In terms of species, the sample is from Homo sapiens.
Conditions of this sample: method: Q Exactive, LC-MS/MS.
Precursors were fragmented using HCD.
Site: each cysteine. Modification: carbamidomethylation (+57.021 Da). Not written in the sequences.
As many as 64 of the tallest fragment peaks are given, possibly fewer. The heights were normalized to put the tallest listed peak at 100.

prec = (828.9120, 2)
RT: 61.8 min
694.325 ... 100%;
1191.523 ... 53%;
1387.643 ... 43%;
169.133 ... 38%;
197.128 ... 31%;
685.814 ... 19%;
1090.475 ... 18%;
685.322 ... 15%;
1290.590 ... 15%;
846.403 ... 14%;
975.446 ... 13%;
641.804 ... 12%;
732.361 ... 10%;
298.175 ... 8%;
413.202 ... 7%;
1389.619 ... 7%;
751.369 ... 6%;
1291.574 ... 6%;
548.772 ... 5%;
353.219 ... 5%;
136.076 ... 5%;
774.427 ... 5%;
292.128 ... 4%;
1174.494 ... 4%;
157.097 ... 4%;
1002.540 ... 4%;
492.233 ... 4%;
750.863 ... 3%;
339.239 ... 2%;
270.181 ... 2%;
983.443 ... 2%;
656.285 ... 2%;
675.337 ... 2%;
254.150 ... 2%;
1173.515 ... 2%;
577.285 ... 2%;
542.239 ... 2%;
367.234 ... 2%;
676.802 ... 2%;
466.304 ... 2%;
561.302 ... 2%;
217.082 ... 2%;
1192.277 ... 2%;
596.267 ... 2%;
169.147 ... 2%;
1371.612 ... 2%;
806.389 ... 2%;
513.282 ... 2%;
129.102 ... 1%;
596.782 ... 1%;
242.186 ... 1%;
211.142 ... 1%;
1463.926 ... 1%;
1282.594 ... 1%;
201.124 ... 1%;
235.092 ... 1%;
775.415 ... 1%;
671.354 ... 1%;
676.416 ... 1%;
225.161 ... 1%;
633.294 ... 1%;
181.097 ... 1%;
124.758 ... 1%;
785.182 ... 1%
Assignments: y2 (235.092), y5 (561.302), y6 (675.337), y7 (732.361), y8 (846.403), y9 (975.446), y10 (1090.475), y11 (1191.523), y11 2+ (596.267), y12 (1290.590), y13 (1387.643), y13 2+ (694.325), y14 2+ (750.863), b2 (157.097), b3 (270.181), b4 (367.234), b5 (466.304), y2-H2O (217.082), y11-H2O (1173.515), y11-NH3 (1174.494), y13-H2O 2+ (685.322), y13-NH3 2+ (685.814), a2 (129.102), a3 (242.186), a4 (339.239), internal-PV-CO (169.133), internal-PV (197.128), internal-VT (201.124), internal-IP (211.142), internal-PVT (298.175), internal-PVTD (413.202), internal-PVTDEN (656.285)
Ranking:
  VGIPVTDENGNRLGES (0.99)
PTMs: none | Precursor error: -1.2 ppm | Share of listed intensity explained: 82% | Bond coverage: 11 of 15 | Protein match: Sideroflexin-1 (SFXN1, Q9H9B4) | Position in protein: 203-218 | Residues the ladder does not order: V1-G2, R12-G14, E15-S16